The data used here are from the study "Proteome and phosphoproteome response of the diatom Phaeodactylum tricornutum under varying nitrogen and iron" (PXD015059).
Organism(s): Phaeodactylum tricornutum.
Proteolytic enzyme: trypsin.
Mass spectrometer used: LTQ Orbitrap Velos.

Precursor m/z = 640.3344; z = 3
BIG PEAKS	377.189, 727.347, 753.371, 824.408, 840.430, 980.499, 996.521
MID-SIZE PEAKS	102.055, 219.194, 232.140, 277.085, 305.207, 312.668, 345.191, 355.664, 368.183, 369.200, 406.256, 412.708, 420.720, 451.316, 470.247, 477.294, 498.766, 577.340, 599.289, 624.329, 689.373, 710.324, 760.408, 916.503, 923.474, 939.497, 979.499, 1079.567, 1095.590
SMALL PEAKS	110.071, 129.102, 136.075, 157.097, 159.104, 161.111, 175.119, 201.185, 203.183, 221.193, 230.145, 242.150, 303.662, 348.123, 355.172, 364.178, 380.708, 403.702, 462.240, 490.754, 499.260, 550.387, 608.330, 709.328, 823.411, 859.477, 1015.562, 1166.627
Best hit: [iTRAQ8plex]-TAM[Oxidation]EAVGVIQETHGR
Estimated probability: 99%
Lower-ranked matches: none close
Modified residues: an iTRAQ 8-plex tag on the N-terminus and oxidation on M3
Calculated mass: 1917.9885 Da
Backbone bonds with an ion: 14 of 14
Neutral mass: 1917.981 Da
Order taken from the database: none
Labelled peaks: 102.055 is immonium E, 110.071 is immonium H, 129.102 is internal VG-CO, 157.097 is internal VG, 175.119 is y1, 232.140 is y2, 242.150 is internal IQ, 277.085 is internal M[Oxidation]E, 348.123 is internal AM[Oxidation]E, 355.172 is y6-H2O²⁺, 355.664 is y6-NH3²⁺, 364.178 is y6²⁺, 369.200 is y3, 406.256 is b1, 420.720 is y7²⁺, 470.247 is y4, 477.294 is b2, 498.766 is y9²⁺, 599.289 is y5, 624.329 is b3, 689.373 is b4-CH4SO, 709.328 is y6-H2O, 710.324 is y6-NH3, 727.347 is y6, 753.371 is b4, 760.408 is b5-CH4SO, 823.411 is y7-NH3, 824.408 is b5, 840.430 is y7, 859.477 is b6-CH4SO, 916.503 is b7-CH4SO, 923.474 is b6, 939.497 is y8, 979.499 is y9-NH3, 980.499 is b7, 996.521 is y9, 1079.567 is b8, 1095.590 is y10, 1166.627 is y11